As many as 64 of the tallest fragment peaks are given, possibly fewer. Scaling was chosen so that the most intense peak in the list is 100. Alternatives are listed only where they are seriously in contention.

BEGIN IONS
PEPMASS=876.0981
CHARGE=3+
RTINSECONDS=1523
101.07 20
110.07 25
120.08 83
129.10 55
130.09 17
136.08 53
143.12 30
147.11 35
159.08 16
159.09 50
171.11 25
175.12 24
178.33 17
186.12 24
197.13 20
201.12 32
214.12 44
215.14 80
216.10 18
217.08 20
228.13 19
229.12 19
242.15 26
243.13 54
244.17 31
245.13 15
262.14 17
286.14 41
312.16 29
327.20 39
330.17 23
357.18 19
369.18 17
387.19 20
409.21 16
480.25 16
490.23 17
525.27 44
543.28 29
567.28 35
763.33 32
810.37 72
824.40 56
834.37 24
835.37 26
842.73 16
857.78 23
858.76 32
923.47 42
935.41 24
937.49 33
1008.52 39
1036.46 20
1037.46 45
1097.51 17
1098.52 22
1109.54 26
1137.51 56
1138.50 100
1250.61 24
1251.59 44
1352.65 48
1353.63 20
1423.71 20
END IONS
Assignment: IENTQFAVHYSVQWIGWSAFDK
Posterior probability: 99%
Alternatives: none
PTMs: none
Calculated mass: 2625.2652 Da
Precursor error: +2.8 ppm
Explained intensity: 35%
Cleavages seen: 11 of 21
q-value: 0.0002
Protein's organism: Vibrio cholerae
Residues the ladder does not order: I1-E2, T4-Y10, S11-Q13, G16-W17
Assigned peaks: y1 (147.11), y2 (262.14), y3 (409.21), y4 (480.25), y5 (567.28), y7 (810.37), y8 (923.47), y9 (1109.54), y12 (1423.71), b2 (243.13), b3 (357.18), y1-H2O (129.10), y1-NH3 (130.09), a2 (215.14), imm. Q (101.07), imm. H (110.07), imm. F (120.08), imm. Y (136.08), imm. W (159.09)

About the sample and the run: Organism of origin: Vibrio cholerae O1 biovar El Tor str. N16961. Experimental condition: strain: N16961; material: membrane fraction; fraction: gel band 10. Proteolytic enzyme: trypsin. The data come from Orbitrap Fusion Lumos.